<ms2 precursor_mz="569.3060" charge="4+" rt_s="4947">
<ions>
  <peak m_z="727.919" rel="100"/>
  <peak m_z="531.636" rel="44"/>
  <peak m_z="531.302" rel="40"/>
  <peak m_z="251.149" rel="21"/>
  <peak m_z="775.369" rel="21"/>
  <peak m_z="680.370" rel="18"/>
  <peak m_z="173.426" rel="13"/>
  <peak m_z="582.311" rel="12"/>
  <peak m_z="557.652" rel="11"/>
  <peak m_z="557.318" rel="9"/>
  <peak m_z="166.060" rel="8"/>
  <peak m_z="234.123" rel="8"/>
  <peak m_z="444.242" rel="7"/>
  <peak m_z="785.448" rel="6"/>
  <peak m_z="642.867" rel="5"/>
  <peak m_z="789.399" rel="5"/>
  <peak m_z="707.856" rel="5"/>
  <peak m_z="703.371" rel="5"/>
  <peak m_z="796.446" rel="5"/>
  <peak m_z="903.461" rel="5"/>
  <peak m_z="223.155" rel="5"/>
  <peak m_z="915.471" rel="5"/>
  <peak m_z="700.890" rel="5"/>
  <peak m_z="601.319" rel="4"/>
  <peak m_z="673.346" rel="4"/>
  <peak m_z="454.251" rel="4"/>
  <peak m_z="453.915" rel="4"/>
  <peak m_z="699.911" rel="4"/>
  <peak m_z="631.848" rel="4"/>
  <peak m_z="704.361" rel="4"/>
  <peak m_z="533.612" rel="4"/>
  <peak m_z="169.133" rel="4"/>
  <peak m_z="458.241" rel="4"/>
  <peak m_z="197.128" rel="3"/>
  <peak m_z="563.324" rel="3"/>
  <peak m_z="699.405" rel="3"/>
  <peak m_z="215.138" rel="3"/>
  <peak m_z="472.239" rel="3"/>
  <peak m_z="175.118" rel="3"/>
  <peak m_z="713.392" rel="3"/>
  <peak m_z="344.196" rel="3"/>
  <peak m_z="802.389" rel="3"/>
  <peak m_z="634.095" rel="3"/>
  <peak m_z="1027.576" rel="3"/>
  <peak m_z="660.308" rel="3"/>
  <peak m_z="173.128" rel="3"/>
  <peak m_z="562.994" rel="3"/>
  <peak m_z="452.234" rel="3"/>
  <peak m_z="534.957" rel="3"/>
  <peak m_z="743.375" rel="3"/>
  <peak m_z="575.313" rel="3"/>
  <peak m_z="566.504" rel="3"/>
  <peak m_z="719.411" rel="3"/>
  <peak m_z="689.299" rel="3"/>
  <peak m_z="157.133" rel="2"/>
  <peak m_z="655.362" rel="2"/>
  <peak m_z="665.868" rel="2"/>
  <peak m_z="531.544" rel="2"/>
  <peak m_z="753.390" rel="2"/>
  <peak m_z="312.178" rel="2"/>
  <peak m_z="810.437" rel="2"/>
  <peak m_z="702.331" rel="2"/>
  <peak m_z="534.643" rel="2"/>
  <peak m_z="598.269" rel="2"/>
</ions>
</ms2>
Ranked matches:
#1 IEKHFPYPVFIKPSNAGSSR - 90%
Modified residues: none | Chemical formula: C106H160N28O28 | Monoisotopic mass: 2273.1957 Da | Share of listed intensity explained: 19% | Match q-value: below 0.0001 | Order not fixed by the main ion series: I1-F5, P6-Y7, F10-I11, P13-S19
Fragment matches: y1 (175.12) | a2 (215.14) | y9++ (452.23) | y13+++ (453.92) | y13+++ iso1 (454.25) | b7++ (458.24) | y11++ (582.31) | y12++ (631.85) | b5 (655.36) | y7-H2O (660.31) | y13++ (680.37) | y14-NH3++ (753.39) | y8 (775.37) | y15++ (810.44) | y9 (903.46) | b7 (915.47)

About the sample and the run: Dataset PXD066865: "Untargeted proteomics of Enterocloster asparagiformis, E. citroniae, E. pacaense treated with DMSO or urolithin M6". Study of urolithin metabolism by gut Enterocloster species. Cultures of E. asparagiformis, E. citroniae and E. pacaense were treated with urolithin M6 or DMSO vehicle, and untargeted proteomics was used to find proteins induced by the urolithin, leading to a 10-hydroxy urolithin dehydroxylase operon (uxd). Proteins were digested with trypsin. The mass spectrometer used for acquisition was Orbitrap Fusion.